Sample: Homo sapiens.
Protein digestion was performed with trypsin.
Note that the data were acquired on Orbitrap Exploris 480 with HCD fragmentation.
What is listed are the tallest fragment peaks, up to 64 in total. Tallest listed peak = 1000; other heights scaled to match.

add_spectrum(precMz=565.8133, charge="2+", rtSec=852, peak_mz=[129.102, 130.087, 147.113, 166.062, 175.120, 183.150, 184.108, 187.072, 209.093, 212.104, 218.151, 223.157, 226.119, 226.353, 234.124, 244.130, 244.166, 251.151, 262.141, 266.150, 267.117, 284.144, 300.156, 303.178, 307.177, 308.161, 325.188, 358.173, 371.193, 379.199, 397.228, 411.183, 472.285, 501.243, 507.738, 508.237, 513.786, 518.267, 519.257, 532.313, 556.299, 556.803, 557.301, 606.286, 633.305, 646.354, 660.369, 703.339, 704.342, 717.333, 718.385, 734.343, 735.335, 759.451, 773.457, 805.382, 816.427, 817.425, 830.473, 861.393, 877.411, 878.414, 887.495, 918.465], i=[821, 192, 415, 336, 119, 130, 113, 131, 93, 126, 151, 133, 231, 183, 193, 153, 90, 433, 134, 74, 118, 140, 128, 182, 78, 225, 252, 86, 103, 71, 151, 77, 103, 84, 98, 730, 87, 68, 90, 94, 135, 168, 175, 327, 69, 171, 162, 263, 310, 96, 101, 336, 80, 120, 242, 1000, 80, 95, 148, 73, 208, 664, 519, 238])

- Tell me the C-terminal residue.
  Lysine (K)

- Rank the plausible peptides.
  - DKNLQNSLAK - 0.99

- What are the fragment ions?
  129.102 is y1-H2O; 130.087 is y1-NH3; 147.113 is y1; 218.151 is y2; 226.119 is b2-H2O; 244.130 is b2; 358.173 is b3; 532.313 is y5; 556.803 is prec-H2O^2+; 557.301 is prec-NH3^2+; 660.369 is y6; 773.457 is y7; 887.495 is y8
Probably co-isolated: NPIAQSTDGAR, 2+, precursor 565.28. Ions: 175.120 is y1; 212.104 is b2; 303.178 is y3; 325.188 is b3; 519.257 is y5; 606.286 is y6; 734.343 is y7; 805.382 is y8; 918.465 is y9